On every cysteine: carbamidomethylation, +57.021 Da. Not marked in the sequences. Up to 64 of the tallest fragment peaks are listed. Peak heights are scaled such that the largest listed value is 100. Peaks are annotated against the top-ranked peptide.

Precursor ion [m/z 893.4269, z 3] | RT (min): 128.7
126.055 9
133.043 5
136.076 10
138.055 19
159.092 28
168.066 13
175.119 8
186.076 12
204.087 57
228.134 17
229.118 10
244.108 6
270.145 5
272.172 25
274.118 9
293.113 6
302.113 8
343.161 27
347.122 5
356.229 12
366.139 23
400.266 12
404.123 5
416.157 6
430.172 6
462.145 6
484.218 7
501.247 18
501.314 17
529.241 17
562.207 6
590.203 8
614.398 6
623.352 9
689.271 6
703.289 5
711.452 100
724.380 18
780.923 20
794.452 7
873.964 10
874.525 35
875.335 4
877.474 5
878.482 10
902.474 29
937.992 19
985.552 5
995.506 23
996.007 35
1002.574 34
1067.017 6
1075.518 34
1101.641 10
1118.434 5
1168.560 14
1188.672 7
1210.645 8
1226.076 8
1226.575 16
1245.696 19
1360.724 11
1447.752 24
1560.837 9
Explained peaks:
y1	175.119
y2	272.172
y3	400.266
y4	501.314
y5	614.398
y6	711.452
y6^2+	356.229
y8	1002.574
y9	1101.641
y10	1188.672
y11	1245.696
y11^2+	623.352
y12	1360.724
y13	1447.752
y13^2+	724.380
y14	1560.837
y14^2+	780.923
y15^2+	873.964
y16^2+	902.474
y17^2+	937.992
y18^2+	995.506
y19^2+	1075.518
y20^2+	1168.560
y21^2+	1226.076
b3	228.134
b4	343.161
b5	529.241
b6	689.271
b8	875.335
b10	1118.434
y8-NH3	985.552
y19-NH3^2+	1067.017
a5	501.247
int LD	229.118
int GW	244.108
int DW-CO	274.118
int DW	302.113
int SDGS	347.122
int CN[+0.9840]AG	404.123
int N[+0.9840]AGW	430.172
int DWC	462.145
imm. C(cam)	133.043
imm. Y	136.076
imm. W	159.092
y18^2+ isotope	996.007
y21^2+ isotope	1226.575
Putative peptide: GGLDWCN[+0.9840]AGWLSDGSVQYPITKPR
Probability correct: 99%
Modified residues: deamidation on N7
Monoisotopic mass: 2677.2595 Da
Cleavages seen: 20 of 23
From protein: Hyaluronan and proteoglycan link protein 1 (HAPLN1, P10915)
Protein positions: 200-223

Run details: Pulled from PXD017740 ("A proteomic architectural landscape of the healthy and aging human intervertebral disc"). Organism of origin: Homo sapiens. Conditions of this sample: material: intervertebral disc; extract: 4M guanidine hydrochloride extract, tryptic peptides; fraction: high pH reversed-phase fraction 2. The digesting enzyme was trypsin. Spectra were acquired by HCD fragmentation; the instrument was Orbitrap Fusion Lumos.